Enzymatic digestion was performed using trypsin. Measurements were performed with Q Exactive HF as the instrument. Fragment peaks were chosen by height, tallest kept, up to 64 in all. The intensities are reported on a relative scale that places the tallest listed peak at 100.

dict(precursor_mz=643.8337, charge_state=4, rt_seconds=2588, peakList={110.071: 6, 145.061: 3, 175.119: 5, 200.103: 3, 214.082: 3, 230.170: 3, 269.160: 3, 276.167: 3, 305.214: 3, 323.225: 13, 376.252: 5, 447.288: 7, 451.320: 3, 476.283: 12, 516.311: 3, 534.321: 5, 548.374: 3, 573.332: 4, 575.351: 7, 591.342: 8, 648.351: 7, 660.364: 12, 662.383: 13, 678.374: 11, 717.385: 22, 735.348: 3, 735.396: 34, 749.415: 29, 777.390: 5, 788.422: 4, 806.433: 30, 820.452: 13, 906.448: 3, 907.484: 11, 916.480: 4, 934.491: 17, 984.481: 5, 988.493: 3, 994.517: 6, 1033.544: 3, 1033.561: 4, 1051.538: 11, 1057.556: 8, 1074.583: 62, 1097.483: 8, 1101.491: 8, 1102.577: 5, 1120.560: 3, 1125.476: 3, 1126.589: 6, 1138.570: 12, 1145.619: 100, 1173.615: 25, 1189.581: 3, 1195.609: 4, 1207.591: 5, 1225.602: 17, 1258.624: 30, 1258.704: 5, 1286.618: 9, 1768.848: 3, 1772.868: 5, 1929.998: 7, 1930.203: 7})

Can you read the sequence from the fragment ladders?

Precursor neutral mass is 2571.306 Da (m/z 643.8337, charge state 4+).

y series | from C-terminus | start H2O + H+ (19.018):
y1 175.119: +156.101 = R
y2 276.167: +101.048 = T
y4 476.283: +200.116 = a gap, perhaps L/I + S, or T + V
y5 575.351: +99.068 = V
y6 662.383: +87.032 = S
y7 749.415: +87.032 = S
y8 820.452: +71.037 = A
y9 907.484: +87.032 = S
y10 994.517: +87.033 = S
y11 1051.538: +57.021 = G
y12 1138.570: +87.032 = S
y13 1225.602: +87.032 = S
MH+ - last y ion: 1346.71 = a gap, not read here

b ladder, starting at 1.007 for a proton, read from the N-terminus:
b1 376.252: +375.245 = A with the terminal +304.21
b2 447.288: +71.036 = A
b3 534.321: +87.033 = S
b4 591.342: +57.021 = G
b5 678.374: +87.032 = S
b6 735.396: +57.022 = G
b7 806.433: +71.037 = A
b8 934.491: +128.058 = Q
b9 1033.561: +99.070 = V

From b 1033.561, y 1225.602 and the neutral mass: 314.16 = a gap, perhaps Q + W

From these steps alone: (tmtpro)-AASGSGAQV[314.16 Da]SSGSSASSV[200.116 Da]TR.

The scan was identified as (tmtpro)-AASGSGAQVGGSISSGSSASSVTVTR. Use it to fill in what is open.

314.16 = GGSI (calculated 314.159)
200.116 = TV (calculated 200.116)
The whole peptide comes to 2571.306 Da, against 2571.306 measured.

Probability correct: 99%
Fragment ions:
* 145.061 = int. SG
* 175.119 = y1
* 200.103 = int. AQ
* 276.167 = y2
* 305.214 = tag ion
* 376.252 = b1
* 447.288 = b2
* 476.283 = y4
* 516.311 = b3-H2O
* 534.321 = b3
* 573.332 = b4-H2O
* 575.351 = y5
* 591.342 = b4
* 660.364 = b5-H2O
* 662.383 = y6
* 678.374 = b5
* 717.385 = b6-H2O
* 735.396 = b6
* 749.415 = y7
* 788.422 = b7-H2O
* 806.433 = b7
* 820.452 = y8
* 907.484 = y9
* 916.480 = b8-H2O
* 934.491 = b8
* 994.517 = y10
* 1033.561 = b9
* 1051.538 = y11
* 1120.560 = y12-H2O
* 1138.570 = y12
* 1207.591 = y13-H2O
* 1225.602 = y13